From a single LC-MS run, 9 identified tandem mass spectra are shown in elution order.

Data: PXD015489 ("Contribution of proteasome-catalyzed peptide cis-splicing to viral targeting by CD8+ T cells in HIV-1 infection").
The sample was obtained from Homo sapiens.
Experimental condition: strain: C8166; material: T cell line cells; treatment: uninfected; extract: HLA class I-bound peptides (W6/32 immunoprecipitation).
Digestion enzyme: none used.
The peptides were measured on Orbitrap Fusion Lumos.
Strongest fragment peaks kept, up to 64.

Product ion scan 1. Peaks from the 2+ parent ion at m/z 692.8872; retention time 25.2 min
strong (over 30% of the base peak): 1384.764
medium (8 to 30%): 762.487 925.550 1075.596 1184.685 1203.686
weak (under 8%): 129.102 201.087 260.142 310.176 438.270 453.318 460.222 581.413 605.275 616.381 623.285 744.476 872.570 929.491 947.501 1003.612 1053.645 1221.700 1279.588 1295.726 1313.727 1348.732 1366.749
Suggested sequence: AEMKYPKVKKY
Estimated confidence: 99%
Modifications: none
Formula: C65H105N15O16S
Neutral mass: 1383.760 Da
Fragment matches: 201.087 (b2+) | 260.142 (internal MK) | 310.176 (y2+) | 438.270 (y3+) | 453.318 (internal PKVK) | 460.222 (b4+) | 581.413 (internal PKVKK) | 605.275 (b5-H2O+) | 623.285 (b5+) | 762.487 (y6+) | 925.550 (y7+) | 929.491 (b8-H2O+) | 947.501 (b8+) | 1053.645 (y8+) | 1075.596 (b9+) | 1184.685 (y9+) | 1203.686 (b10+) | 1295.726 (y10-H2O+) | 1313.727 (y10+) | 1384.764 (precursor+)

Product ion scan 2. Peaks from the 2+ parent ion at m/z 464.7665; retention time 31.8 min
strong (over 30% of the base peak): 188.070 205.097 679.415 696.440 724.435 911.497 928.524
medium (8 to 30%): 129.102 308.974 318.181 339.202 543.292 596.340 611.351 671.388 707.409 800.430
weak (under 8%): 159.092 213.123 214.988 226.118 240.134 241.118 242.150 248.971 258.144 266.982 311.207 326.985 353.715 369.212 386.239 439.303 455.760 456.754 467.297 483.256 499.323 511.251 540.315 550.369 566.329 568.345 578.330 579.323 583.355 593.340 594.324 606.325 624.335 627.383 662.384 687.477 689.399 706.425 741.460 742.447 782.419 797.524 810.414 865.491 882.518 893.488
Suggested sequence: KEKPGALW
Estimated confidence: 99%
Modifications: none
Formula: C44H69N11O11
Neutral mass: 927.518 Da
Fragment matches: 159.092 (immonium W) | 205.097 (y1+) | 226.118 (internal PGA) | 240.134 (b2-H2O+) | 241.118 (b2-NH3+) | 242.150 (b4++) | 258.144 (b2+) | 318.181 (y2+) | 339.202 (internal PGAL) | 353.715 (b7-H2O++) | 369.212 (b3-NH3+) | 386.239 (b3+) | 455.760 (precursor-H2O++) | 540.315 (b5+) | 543.292 (y5+) | 583.355 (a6+) | 593.340 (b6-H2O+) | 594.324 (b6-NH3+) | 611.351 (b6+) | 671.388 (y6+) | 696.440 (a7+) | 706.425 (b7-H2O+) | 707.409 (b7-NH3+) | 724.435 (b7+) | 782.419 (y7-H2O+) | 800.430 (y7+) | 928.524 (precursor+)

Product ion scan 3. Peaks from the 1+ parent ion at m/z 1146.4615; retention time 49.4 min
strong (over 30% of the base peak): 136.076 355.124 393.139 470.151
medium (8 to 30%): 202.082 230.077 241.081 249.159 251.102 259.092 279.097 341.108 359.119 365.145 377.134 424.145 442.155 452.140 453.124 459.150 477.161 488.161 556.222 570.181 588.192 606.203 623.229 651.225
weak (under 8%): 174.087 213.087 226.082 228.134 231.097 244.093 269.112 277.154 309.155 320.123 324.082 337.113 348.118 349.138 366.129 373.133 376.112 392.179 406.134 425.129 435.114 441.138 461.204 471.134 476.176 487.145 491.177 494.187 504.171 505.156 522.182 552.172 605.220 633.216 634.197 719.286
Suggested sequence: EENDYINSY
Estimated confidence: 99%
Modifications: none
Formula: C49H67N11O21
Neutral mass: 1145.454 Da
Fragment matches: 136.076 (immonium Y) | 231.097 (a2+) | 251.102 (y2-H2O+) | 259.092 (b2+) | 269.112 (y2+) | 341.108 (internal END-H2O) | 359.119 (internal END) | 365.145 (y3-H2O+) | 373.133 (b3+) | 392.179 (internal DYI) | 393.139 (internal NDY) | 470.151 (b4-H2O+) | 471.134 (b4-NH3+) | 488.161 (b4+) | 522.182 (internal ENDY) | 623.229 (a5+) | 633.216 (b5-H2O+) | 634.197 (b5-NH3+) | 651.225 (b5+)

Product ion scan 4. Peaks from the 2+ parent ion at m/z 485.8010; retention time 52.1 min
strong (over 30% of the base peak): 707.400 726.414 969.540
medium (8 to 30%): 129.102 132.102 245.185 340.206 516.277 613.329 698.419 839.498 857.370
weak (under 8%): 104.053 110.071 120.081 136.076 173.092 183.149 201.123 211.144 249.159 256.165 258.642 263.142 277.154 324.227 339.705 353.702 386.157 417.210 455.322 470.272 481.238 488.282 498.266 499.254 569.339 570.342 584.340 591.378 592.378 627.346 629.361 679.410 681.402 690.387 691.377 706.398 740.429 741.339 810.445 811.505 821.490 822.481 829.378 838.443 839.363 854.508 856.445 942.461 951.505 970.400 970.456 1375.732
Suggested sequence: KSNSVPIIL
Estimated confidence: 99%
Modifications: none
Formula: C44H79N11O13
Neutral mass: 969.587 Da
Fragment matches: 132.102 (y1+) | 183.149 (internal PI-CO) | 211.144 (internal PI) | 245.185 (y2+) | 258.642 (b5++) | 324.227 (internal PII) | 417.210 (b4+) | 455.322 (y4+) | 488.282 (a5+) | 498.266 (b5-H2O+) | 499.254 (b5-NH3+) | 516.277 (b5+) | 613.329 (b6+) | 698.419 (a7+) | 726.414 (b7+) | 811.505 (a8+) | 821.490 (b8-H2O+) | 839.498 (b8+)

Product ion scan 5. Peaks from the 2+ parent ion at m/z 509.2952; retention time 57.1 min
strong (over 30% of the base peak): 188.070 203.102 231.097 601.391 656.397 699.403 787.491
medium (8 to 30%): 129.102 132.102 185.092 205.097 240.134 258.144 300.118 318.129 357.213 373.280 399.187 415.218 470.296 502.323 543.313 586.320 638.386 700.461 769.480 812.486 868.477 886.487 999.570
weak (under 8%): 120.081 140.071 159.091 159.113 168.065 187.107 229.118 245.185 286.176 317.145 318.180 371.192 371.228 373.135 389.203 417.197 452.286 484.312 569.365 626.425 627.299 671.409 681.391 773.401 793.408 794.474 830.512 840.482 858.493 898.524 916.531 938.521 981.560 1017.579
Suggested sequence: TESVVEKLL
Estimated confidence: 99%
Modifications: none
Formula: C45H80N10O16
Neutral mass: 1016.576 Da
Fragment matches: 132.102 (y1+) | 159.113 (internal SV-CO) | 187.107 (internal SV) | 203.102 (a2+) | 229.118 (internal VE) | 231.097 (b2+) | 240.134 (internal EK-H2O) | 245.185 (y2+) | 258.144 (internal EK) | 286.176 (internal SVV) | 300.118 (b3-H2O+) | 318.129 (b3+) | 357.213 (internal VEK) | 371.228 (internal EKL) | 373.280 (y3+) | 389.203 (a4+) | 399.187 (b4-H2O+) | 415.218 (internal ESVV) | 417.197 (b4+) | 470.296 (internal VEKL) | 484.312 (y4-H2O+) | 502.323 (y4+) | 601.391 (y5+) | 627.299 (b6-H2O+) | 700.461 (y6+) | 769.480 (y7-H2O+) | 773.401 (b7+) | 787.491 (y7+) | 858.493 (a8+) | 868.477 (b8-H2O+) | 886.487 (b8+) | 898.524 (y8-H2O+) | 916.531 (y8+) | 1017.579 (precursor+)

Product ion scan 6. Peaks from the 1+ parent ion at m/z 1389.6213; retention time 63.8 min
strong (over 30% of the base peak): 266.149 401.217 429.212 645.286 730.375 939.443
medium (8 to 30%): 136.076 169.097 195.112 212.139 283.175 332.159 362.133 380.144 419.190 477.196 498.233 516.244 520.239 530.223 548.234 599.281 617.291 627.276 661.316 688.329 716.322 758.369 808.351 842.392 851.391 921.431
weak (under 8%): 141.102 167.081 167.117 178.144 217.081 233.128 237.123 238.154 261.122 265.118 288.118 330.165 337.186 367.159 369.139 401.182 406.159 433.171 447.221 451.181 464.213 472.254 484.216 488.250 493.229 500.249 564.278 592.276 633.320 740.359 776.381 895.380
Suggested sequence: YTDAPPAYSELY
Estimated confidence: 99%
Modifications: none
Formula: C65H88N12O22
Neutral mass: 1388.614 Da
Fragment matches: 136.076 (immonium Y) | 237.123 (a2+) | 265.118 (b2+) | 266.149 (internal APP) | 288.118 (internal TDA) | 330.165 (internal SEL) | 332.159 (internal PAY) | 337.186 (internal APPA) | 380.144 (b3+) | 419.190 (internal PAYS) | 429.212 (internal PPAY) | 451.181 (b4+) | 493.229 (y4-H2O+) | 516.244 (internal PPAYS) | 520.239 (a5+) | 548.234 (b5+) | 617.291 (a6+) | 627.276 (b6-H2O+) | 645.286 (b6+) | 661.316 (internal PAYSEL) | 688.329 (a7+) | 716.322 (b7+) | 842.392 (y7+) | 921.431 (y8-H2O+) | 939.443 (y8+)

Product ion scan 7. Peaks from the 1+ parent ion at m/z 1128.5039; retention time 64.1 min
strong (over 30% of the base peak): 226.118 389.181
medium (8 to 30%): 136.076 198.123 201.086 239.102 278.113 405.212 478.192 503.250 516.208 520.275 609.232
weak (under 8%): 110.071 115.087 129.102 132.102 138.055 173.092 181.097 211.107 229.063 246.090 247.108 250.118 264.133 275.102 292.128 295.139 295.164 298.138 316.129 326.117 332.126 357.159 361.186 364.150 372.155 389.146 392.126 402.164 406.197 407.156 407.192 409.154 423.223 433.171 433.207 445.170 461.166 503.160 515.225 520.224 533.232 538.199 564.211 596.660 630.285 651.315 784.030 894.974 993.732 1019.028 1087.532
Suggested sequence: AEYNMPQYI
Estimated confidence: 99%
Modifications: none
Formula: C51H73N11O16S
Neutral mass: 1127.497 Da
Fragment matches: 132.102 (y1+) | 136.076 (immonium Y) | 173.092 (a2+) | 201.086 (b2+) | 295.164 (y2+) | 357.159 (internal MPQ) | 364.150 (b3+) | 389.146 (internal EYN-H2O) | 389.181 (internal PQY) | 405.212 (y3-H2O+) | 407.156 (internal EYN) | 409.154 (internal YNM) | 423.223 (y3+) | 461.166 (b4-NH3+) | 478.192 (b4+) | 503.250 (y4-NH3+) | 520.224 (internal MPQY) | 520.275 (y4+) | 538.199 (internal EYNM) | 609.232 (b5+) | 651.315 (y5+)

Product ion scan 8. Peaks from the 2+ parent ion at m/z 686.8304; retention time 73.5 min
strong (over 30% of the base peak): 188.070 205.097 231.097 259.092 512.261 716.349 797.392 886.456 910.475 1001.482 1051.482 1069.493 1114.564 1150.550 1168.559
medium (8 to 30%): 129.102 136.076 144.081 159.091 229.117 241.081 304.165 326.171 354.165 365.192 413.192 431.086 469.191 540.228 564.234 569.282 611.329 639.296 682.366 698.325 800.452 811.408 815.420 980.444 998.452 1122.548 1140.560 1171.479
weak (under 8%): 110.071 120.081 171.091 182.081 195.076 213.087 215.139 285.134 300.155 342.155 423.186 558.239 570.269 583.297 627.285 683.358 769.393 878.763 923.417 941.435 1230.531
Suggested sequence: EEIDAVFHGAVW
Estimated confidence: 99%
Modifications: none
Formula: C64H89N15O19
Neutral mass: 1371.646 Da
Fragment matches: 110.071 (immonium H) | 120.081 (immonium F) | 159.091 (immonium W) | 205.097 (y1+) | 229.117 (internal ID) | 231.097 (a2+) | 241.081 (b2-H2O+) | 259.092 (b2+) | 285.134 (internal FH) | 300.155 (internal IDA) | 304.165 (y2+) | 342.155 (internal FHG) | 354.165 (b3-H2O+) | 365.192 (internal HGAV) | 413.192 (internal FHGA) | 469.191 (b4-H2O+) | 540.228 (b5-H2O+) | 558.239 (b5+) | 569.282 (y5+) | 639.296 (b6-H2O+) | 716.349 (y6+) | 815.420 (y7+) | 886.456 (y8+) | 923.417 (b8-H2O+) | 941.435 (b8+) | 980.444 (b9-H2O+) | 998.452 (b9+) | 1001.482 (y9+) | 1051.482 (b10-H2O+) | 1069.493 (b10+) | 1114.564 (y10+) | 1140.560 (a11+) | 1150.550 (b11-H2O+) | 1168.559 (b11+)

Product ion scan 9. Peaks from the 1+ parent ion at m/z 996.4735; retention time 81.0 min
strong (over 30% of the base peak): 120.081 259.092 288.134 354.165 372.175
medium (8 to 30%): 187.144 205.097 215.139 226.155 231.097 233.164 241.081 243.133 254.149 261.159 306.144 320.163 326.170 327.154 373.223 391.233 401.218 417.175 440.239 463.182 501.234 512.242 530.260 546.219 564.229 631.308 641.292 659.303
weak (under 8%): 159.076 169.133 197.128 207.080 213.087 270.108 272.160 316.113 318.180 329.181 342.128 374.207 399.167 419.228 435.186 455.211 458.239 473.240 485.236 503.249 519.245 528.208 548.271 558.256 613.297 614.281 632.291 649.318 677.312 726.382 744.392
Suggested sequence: EEIFGTIGM
Estimated confidence: 99%
Modifications: none
Formula: C44H69N9O15S
Neutral mass: 995.466 Da
Fragment matches: 120.081 (immonium F) | 207.080 (y2+) | 231.097 (a2+) | 254.149 (internal GTI-H2O) | 259.092 (b2+) | 272.160 (internal GTI) | 288.134 (internal FGT-H2O) | 306.144 (internal FGT) | 318.180 (internal IFG) | 320.163 (y3+) | 329.181 (internal GTIG) | 372.175 (b3+) | 419.228 (internal IFGT) | 501.234 (b4-H2O+) | 519.245 (b4+) | 558.256 (b5-H2O+) | 649.318 (a6+) | 659.303 (b6-H2O+) | 677.312 (b6+)